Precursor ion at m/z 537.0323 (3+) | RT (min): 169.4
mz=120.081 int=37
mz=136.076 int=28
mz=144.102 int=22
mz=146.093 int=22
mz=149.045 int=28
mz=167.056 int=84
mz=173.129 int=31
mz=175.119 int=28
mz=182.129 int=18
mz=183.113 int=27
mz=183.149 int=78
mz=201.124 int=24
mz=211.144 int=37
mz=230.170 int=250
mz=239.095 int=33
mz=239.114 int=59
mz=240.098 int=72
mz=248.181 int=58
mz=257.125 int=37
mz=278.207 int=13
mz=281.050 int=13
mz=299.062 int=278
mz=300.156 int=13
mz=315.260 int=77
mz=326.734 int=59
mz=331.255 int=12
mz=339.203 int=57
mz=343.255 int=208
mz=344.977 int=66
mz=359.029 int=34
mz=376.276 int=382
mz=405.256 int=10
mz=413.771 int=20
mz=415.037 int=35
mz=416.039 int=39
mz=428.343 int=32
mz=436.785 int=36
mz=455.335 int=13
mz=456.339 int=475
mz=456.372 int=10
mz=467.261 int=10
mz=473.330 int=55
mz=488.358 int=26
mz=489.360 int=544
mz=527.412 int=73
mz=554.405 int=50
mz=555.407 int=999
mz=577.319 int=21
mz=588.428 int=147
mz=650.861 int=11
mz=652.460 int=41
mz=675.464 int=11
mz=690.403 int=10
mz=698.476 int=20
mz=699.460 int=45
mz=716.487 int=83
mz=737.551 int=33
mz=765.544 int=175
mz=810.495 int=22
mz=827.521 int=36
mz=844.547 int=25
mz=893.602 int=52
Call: [+229.1629]-ILVPIQQVLK[+229.1629] (99%)
Calculated mass: 1608.0744 Da
Mass error: +0.4 ppm
Bonds covered: 9 of 9
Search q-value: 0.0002
From protein: Heat shock 70 kDa protein 13 (HSPA13, P48723)
Protein positions: 381-390
Taxon: Homo sapiens
Precursor neutral mass: 1608.075 Da
Order not shown by the fragments: none
Annotation: {"int(PI-CO)": 183.149, "int(PI)": 211.144, "cleaved tag": 230.170, "int(QQ)": 257.125, "a1": 315.260, "int(PIQ)": 339.203, "b1": 343.255, "y1": 376.276, "a2": 428.343, "b2": 456.339, "int(PIQQ)": 467.261, "y2": 489.360, "a3": 527.412, "b3": 555.407, "y3": 588.428, "b4": 652.460, "y4-H2O": 698.476, "y4-NH3": 699.460, "y4": 716.487, "a5": 737.551, "b5": 765.544, "y5-NH3": 827.521, "y5": 844.547, "b6": 893.602}

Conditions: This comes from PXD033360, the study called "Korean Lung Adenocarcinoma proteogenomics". Source species: Homo sapiens. Sample conditions: material: lung tissue; clinical group: never-smoker lung adenocarcinoma without EGFR or ALK alteration; extract: tryptic peptides, high-pH reversed-phase fraction, global proteome; fraction: 10. Digest: trypsin. Instrument used: Q Exactive. Fragmentation used: HCD.